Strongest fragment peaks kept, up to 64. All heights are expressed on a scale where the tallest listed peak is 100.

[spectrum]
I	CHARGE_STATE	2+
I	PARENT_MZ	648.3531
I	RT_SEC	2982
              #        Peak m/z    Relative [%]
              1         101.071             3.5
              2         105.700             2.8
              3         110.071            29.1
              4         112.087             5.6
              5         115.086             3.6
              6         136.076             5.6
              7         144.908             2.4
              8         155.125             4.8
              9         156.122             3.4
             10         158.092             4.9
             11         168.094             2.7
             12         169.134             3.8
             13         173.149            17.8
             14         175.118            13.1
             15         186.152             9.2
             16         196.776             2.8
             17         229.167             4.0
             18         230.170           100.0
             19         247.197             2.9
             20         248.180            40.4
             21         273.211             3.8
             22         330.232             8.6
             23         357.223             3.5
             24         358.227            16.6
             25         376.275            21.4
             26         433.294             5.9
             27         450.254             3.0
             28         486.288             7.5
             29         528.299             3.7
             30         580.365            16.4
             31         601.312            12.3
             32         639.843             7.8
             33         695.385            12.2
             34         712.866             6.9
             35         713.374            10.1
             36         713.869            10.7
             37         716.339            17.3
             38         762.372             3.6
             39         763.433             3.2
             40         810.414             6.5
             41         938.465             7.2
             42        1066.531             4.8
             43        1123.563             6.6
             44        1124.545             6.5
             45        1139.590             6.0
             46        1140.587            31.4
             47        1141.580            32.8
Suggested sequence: (+229.16)-QQDDFGK(+229.16)
Conf.: very high
Calculated mass: 1294.6923 Da | Error: -0.5 ppm | Explained intensity: 45% | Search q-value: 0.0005 | Protein match: Serotransferrin (TF, Q29443) | Position in protein: 630-636 | Protein's organism: Bos taurus | Order taken from the database: none
Ions assigned: 101.071 is Imm-Q, 230.170 is intact tag, 330.232 is a1, 358.227 is b1, 376.275 is y1, 433.294 is y2, 486.288 is b2, 580.365 is y3, 601.312 is b3, 639.843 is precursor-17^2, 695.385 is y4, 716.339 is b4, 810.414 is y5, 938.465 is y6

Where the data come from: Sample from Bos taurus. Recorded for this sample: strain: Holstein; material: blood plasma. Proteolysis: trypsin. Acquisition was done on Q Exactive Plus.